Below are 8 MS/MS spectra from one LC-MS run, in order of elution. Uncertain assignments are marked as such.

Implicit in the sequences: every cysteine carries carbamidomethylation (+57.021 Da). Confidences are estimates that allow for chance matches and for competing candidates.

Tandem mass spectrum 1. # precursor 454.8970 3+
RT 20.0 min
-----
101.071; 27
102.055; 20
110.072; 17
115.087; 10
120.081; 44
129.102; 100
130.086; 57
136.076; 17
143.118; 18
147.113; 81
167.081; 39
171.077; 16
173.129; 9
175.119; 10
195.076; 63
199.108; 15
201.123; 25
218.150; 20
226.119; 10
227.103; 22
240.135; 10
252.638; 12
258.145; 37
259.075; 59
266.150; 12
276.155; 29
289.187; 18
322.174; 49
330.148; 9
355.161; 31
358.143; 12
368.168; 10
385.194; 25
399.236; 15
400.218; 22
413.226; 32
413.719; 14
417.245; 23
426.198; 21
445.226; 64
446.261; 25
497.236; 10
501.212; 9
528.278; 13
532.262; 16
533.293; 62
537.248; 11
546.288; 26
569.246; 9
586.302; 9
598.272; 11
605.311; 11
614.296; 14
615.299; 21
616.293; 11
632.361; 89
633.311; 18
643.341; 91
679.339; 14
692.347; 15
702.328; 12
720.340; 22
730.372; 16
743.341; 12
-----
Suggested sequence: NNRFTSPEQAAK
Assignment confidence: secure
Also possible: n/a
Fragment matches:
- 101.071: immonium Q
- 102.055: immonium E
- 120.081: immonium F
- 129.102: y1-18
- 130.086: y1-17
- 147.113: y1
- 201.123: y2-17
- 218.150: y2
- 289.187: y3
- 322.174: y6^2
- 355.161: internal PEQ
- 368.168: b3-17
- 385.194: b3
- 399.236: y4-18
- 400.218: y4-17
- 417.245: y4
- 426.198: internal PEQA
- 497.236: internal PEQAA
- 528.278: y5-18
- 532.262: b4
- 546.288: y5
- 605.311: a5
- 615.299: b5-18
- 633.311: b5
- 643.341: y6
- 692.347: a6
- 702.328: b6-18
- 720.340: b6
- 730.372: y7

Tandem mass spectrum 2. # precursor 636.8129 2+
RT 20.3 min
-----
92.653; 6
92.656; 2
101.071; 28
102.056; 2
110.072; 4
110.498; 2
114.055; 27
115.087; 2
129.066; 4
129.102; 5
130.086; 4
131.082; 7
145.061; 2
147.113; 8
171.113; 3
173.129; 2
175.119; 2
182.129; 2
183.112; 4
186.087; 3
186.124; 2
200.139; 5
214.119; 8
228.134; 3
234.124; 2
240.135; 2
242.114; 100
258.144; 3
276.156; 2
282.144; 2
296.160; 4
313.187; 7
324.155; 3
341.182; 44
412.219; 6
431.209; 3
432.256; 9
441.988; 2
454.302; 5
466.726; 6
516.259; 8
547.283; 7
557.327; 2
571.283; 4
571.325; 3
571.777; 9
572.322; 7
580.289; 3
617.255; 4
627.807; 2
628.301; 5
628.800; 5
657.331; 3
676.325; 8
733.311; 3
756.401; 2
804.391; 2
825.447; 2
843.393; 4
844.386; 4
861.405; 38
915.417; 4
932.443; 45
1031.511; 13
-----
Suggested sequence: GSPVSVDAANNNK
Assignment confidence: probable
Also possible: n/a
Fragment matches:
- 129.102: y1-18
- 130.086: y1-17
- 145.061: b2
- 147.113: y1
- 186.087: internal AN
- 214.119: a3
- 242.114: b3
- 313.187: a4
- 341.182: b4
- 466.726: y9^2
- 516.259: y10^2
- 627.807: precursor-18^2
- 628.301: precursor-17^2
- 628.800: precursor-17^2 isotope
- 915.417: y9-17
- 932.443: y9
- 1031.511: y10

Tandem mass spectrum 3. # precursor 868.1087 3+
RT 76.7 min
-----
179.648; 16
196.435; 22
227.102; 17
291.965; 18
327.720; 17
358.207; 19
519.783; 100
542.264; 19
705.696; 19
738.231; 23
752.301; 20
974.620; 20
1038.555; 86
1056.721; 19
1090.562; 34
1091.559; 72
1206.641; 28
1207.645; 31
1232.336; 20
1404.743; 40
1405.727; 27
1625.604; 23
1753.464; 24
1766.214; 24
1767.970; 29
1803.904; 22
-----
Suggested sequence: GALEAANEAAAASAPTPAPPQGSLTPNK
Assignment confidence: uncertain
Also possible: n/a
Fragment matches:
- 358.207: y3
- 519.783: y10^2
- 1038.555: y10
- 1206.641: y12
- 1207.645: y12 isotope
- 1404.743: y14

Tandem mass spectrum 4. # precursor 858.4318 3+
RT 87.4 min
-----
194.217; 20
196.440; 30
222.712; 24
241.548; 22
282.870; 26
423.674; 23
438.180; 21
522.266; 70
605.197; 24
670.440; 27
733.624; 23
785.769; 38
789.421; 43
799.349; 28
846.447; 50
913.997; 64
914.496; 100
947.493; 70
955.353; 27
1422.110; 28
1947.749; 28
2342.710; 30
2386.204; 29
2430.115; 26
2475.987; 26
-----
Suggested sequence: TTQWDDPRLQNSAITGPAVPYSR
Assignment confidence: uncertain
Also possible: n/a
Fragment matches:
- 522.266: y4
- 789.421: y7
- 846.447: y8
- 913.997: y17^2
- 914.496: y17^2 isotope
- 947.493: y9

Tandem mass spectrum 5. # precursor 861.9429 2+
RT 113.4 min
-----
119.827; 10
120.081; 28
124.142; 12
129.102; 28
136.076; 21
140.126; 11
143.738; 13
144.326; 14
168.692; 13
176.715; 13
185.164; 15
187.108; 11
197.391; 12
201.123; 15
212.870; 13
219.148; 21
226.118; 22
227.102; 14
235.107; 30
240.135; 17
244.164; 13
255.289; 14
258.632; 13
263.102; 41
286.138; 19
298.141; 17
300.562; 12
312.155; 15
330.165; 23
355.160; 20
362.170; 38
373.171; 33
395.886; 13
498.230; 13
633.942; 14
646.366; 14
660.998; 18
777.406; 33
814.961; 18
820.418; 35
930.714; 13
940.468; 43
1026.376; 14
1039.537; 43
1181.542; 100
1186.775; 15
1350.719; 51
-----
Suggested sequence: DKEPTIVYMPLFNR
Assignment confidence: probable
Also possible: n/a
Fragment matches:
- 120.081: immonium F
- 136.076: immonium Y
- 226.118: b2-18
- 227.102: b2-17
- 355.160: b3-18
- 373.171: b3
- 646.366: y5
- 777.406: y6
- 940.468: y7
- 1039.537: y8
- 1350.719: y11

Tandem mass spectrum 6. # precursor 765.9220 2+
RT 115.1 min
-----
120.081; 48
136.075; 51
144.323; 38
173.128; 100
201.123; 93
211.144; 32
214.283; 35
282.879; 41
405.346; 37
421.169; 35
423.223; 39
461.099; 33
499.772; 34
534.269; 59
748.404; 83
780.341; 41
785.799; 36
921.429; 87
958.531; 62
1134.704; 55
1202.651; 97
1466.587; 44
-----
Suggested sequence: SLQPFPITICNLK
Assignment confidence: probable
Also possible: n/a
Fragment matches:
- 120.081: immonium F
- 173.128: a2
- 201.123: b2
- 211.144: internal PI
- 534.269: y4
- 748.404: y6
- 958.531: y8
- 1202.651: y10

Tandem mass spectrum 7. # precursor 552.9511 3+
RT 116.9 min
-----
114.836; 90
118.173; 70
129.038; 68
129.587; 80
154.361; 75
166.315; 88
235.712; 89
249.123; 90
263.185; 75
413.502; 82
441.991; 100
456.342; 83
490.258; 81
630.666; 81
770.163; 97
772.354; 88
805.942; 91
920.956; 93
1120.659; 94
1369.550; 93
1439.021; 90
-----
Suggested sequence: YSVFYIHTVGGTNAK
Assignment confidence: uncertain
Also possible: n/a
Fragment matches:
- 490.258: y5

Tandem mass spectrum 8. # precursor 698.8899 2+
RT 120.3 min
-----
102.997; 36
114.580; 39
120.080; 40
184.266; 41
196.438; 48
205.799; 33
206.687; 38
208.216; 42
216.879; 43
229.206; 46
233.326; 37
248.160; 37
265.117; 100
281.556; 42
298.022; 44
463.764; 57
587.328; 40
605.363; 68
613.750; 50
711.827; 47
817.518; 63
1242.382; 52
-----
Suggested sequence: EYTSVVLPFITK
Assignment confidence: probable
Also possible: n/a
Fragment matches:
- 120.080: immonium F
- 248.160: y2
- 265.117: a2
- 605.363: y5
- 817.518: y7

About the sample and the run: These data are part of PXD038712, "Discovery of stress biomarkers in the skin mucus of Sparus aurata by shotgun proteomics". Material from Sparus aurata was analysed. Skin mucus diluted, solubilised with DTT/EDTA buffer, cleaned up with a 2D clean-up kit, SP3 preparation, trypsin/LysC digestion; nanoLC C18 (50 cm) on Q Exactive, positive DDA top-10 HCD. Experimental condition: material: skin mucus; treatment: hypoxia. The protease here was trypsin. Recorded on Q Exactive.